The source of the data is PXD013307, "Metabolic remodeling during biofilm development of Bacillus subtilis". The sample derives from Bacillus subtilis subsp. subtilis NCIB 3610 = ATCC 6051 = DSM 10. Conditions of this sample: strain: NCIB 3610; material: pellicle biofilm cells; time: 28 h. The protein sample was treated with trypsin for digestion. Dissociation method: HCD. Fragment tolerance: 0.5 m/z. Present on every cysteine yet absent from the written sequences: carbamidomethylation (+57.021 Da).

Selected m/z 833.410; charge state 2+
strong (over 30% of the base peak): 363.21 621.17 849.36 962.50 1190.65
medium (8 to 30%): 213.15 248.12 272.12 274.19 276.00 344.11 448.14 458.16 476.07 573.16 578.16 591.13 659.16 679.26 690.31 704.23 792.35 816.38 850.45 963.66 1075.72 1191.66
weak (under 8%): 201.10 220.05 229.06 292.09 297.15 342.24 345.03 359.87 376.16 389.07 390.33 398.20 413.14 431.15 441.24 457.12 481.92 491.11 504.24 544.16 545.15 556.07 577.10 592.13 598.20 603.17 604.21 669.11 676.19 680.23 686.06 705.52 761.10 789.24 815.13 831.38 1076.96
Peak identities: 491.11 [y4], 578.16 [y5 +S], 679.26 [y6 +T], 792.35 [y7 +L], 849.36 [y8 +G], 962.50 [y9 +I], 1075.72 [y10 +I], 1190.65 [y11 +D], 248.12 [b2 +SC], 363.21 [b3 +D], 476.07 [b4 +I], 591.13 [b5 +D], 704.23 [b6 +I], 831.38 [y8-H2O], 458.16 [b4-H2O], 573.16 [b5-H2O], 220.05 [a2], 448.14 [a4], 676.19 [a6], 592.13 [b5 13C], 680.23 [y6 13C], 850.45 [y8 13C], 963.66 [y9 13C], 1191.66 [y11 13C]
Matches:
#1 SCDIDIIGLTSTSQR, probability 0.99
Monoisotopic mass: 1664.8039 Da | Cleavages seen: 10 of 14 | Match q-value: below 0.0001 | Protein: Putative sugar kinase YoaC (yoaC, O34861) | Residues: 70-84 | Organism: Bacillus subtilis | Neutral mass: 1664.805 Da | Stretches of unproven order: S1-C2, T12-R15